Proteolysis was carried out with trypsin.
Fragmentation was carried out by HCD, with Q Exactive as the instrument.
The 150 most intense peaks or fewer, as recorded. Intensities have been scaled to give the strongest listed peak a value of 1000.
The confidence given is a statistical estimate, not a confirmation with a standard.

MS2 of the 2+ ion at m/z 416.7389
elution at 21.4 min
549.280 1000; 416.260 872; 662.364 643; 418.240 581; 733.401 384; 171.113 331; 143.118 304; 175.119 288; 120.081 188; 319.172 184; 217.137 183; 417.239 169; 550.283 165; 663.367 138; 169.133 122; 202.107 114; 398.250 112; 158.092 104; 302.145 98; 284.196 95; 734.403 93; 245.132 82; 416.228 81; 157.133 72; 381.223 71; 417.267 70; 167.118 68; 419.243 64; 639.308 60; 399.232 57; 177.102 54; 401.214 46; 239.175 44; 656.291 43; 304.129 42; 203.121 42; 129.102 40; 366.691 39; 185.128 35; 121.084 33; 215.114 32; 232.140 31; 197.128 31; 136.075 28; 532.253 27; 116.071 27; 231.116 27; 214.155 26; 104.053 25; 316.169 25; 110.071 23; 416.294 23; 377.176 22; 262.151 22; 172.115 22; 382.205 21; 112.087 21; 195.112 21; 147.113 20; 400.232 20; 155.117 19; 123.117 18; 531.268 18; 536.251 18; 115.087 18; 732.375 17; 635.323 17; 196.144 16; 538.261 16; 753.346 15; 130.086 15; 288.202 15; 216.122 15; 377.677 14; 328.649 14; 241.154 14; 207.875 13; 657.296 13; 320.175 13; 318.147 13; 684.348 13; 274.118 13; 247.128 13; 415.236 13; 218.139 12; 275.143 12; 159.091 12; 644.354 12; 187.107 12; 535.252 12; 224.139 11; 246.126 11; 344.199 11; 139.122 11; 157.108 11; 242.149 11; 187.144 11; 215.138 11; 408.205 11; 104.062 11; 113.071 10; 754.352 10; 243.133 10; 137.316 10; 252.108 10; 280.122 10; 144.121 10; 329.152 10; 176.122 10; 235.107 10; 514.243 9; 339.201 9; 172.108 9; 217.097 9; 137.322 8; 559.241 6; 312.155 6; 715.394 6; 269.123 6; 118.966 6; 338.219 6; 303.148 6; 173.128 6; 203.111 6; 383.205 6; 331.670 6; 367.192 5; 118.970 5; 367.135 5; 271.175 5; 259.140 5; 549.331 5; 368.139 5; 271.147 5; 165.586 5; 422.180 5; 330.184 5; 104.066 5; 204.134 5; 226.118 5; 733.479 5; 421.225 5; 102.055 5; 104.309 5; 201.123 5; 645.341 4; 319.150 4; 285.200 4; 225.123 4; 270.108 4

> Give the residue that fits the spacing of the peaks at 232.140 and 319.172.
Delta = 87.032; match: serine (S) (residue mass 87.032).

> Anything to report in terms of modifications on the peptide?
No modification to report.

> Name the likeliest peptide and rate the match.
VAIMVSGR (99%)

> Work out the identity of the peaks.
549.280: y5
662.364: y6
733.401: y7
171.113: b2
143.118: a2
175.119: y1
319.172: y3
217.137: internal IM-CO
550.283: y5 iso1
663.367: y6 iso1
158.092: y1-NH3
302.145: y3-NH3
284.196: b3
734.403: y7 iso1
245.132: internal IM
157.133: internal AI-CO
401.214: y4-NH3
203.121: internal MV-CO
185.128: internal AI
215.114: y2-NH3
232.140: y2
532.253: y5-NH3
231.116: internal MV
104.053: Imm-M
316.169: internal AIM
172.115: b2 iso1
112.087: Imm-R-NH3
400.232: y4-H2O
531.268: y5-H2O
320.175: y3 iso1
318.147: internal MVS
415.236: internal AIMV
218.139: internal IM-CO iso1
275.143: y5++
644.354: y6-H2O
187.107: internal VS
344.199: internal IMV
157.108: y1-H2O
144.121: a2 iso1
176.122: y1 iso1
715.394: y7-H2O
303.148: y3-NH3 iso1
645.341: y6-NH3
319.150: internal MVS iso1
285.200: b3 iso1

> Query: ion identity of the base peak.
For m/z 549.280, the assignment is y5: the last 5 residues (MVSGR), charge 1+.

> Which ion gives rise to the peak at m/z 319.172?
The ion y3 gives the peak at m/z 319.172; it corresponds to the last 3 residues (SGR), charge 1+.

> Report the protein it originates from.
ATP-binding cassette sub-family A member 6 (ABCA6, Q8N139), residues 1483 to 1490 (not unique: other genes encoding it, 2).

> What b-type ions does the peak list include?
b2 and b3.